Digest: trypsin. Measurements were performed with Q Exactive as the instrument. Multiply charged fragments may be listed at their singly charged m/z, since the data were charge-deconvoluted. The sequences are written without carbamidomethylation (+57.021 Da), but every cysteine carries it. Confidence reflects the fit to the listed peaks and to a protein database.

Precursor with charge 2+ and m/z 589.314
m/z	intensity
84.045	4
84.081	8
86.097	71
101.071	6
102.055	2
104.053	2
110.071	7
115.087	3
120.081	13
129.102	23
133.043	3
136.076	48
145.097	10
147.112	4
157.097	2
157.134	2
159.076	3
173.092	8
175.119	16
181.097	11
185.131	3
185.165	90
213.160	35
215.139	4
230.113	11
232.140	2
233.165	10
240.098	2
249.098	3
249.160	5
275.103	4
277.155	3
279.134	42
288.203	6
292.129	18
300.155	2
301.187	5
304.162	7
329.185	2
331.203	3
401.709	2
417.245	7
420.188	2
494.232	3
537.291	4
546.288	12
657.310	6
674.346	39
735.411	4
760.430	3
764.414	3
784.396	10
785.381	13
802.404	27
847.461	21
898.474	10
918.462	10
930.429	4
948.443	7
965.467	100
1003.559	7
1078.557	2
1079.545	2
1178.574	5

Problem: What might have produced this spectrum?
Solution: VIYQQEIER
How sure: 99%

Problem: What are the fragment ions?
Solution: 84.045 is Imm-E-H2O; 86.097 is Imm-L/I; 101.071 is Imm-Q; 102.055 is Imm-E; 136.076 is Imm-Y; 175.119 is y1; 185.165 is a2; 213.160 is b2; 249.160 is int(IY-CO); 277.155 is int(IY); 292.129 is int(YQ); 304.162 is y2; 401.709 is y6(2+); 417.245 is y3; 420.188 is int(YQQ); 546.288 is y4; 674.346 is y5; 784.396 is y6-H2O; 785.381 is y6-NH3; 802.404 is y6; 948.443 is y7-NH3; 965.467 is y7; 1078.557 is y8

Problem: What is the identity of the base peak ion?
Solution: m/z 965.467 corresponds to y7, i.e. the last 7 residues (YQQEIER), charge 1+.

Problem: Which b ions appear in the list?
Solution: b2.

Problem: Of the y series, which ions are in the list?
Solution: y1, y2, y3, y4, y5, y6, y7 and y8.

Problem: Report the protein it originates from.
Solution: Uncharacterized protein (NEMVEDRAFT_v1g93924, A7RUG0), residues 269 to 277; the same sequence is also encoded elsewhere (other genes: 1).